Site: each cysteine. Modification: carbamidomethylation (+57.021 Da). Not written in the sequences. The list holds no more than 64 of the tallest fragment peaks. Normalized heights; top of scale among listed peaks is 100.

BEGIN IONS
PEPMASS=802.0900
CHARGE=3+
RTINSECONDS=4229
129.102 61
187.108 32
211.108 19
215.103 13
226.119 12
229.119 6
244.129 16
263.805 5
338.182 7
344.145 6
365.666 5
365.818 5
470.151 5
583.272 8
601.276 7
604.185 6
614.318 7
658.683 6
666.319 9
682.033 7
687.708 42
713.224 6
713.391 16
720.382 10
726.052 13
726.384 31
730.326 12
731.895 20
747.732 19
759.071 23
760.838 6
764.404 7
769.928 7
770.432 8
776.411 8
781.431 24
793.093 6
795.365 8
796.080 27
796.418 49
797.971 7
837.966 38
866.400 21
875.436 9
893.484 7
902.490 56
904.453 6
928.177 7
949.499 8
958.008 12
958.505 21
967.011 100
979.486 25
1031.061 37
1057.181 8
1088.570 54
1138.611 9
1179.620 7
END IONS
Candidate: (+42.01)-SVDKEELVQRAKLAEQAERY (confidence 0.99)
Modified residues: acetylation on the N-terminus; Chemical formula: C103H170N30O36; Calculated mass: 2403.2394 Da; Matched intensity: 77%; Bond coverage: 13 of 19; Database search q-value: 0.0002; Taxon: Trichoplusia ni; Precursor neutral mass: 2403.248 Da; Residues the ladder does not order: Q9-K12, Q16-E18, R19-Y20
Annotation: y2 +RY (338.182), y5 +QAE (666.319), y6 +E (795.365), y7 +A (866.400), y8 +L (979.486), y12^2 (731.895), y13^2 +V (781.431), y14^2 +L (837.966), y15^2 +E (902.490), y16^2 +E (967.011), y17^2 +K (1031.061), y17^3 (687.708), y18^2 +D (1088.570), y18^3 (726.052), y19^3 +V (759.071), b2 +(+42.01)-SV (229.119), b3 +D (344.145), b5 +KE (601.276), b6 +E (730.326), b6^2 (365.666), b12^2 (713.391), b13^2 +L (769.928), y15-H2O^2 (893.484), y16-H2O^2 (958.008), y16-NH3^2 (958.505), b2-H2O (211.108), b5-H2O (583.272), prec-H2O^3 (796.080), prec-NH3^3 (796.418), VD-CO internal (187.108), VD internal (215.103), DK internal (244.129), y18^3 isotope (726.384), b13^2 isotope (770.432)

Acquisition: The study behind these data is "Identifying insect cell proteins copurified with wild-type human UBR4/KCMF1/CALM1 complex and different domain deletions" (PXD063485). The origin of the sample is Trichoplusia ni. Experimental condition: strain: High Five cells; material: purified recombinant human UBR4/KCMF1/CALM1 complex with copurified insect proteins; extract: HisTrap affinity and size-exclusion purification. Digestion: Asp-N. The instrument in this experiment was Orbitrap Exploris 480; ions were fragmented by HCD.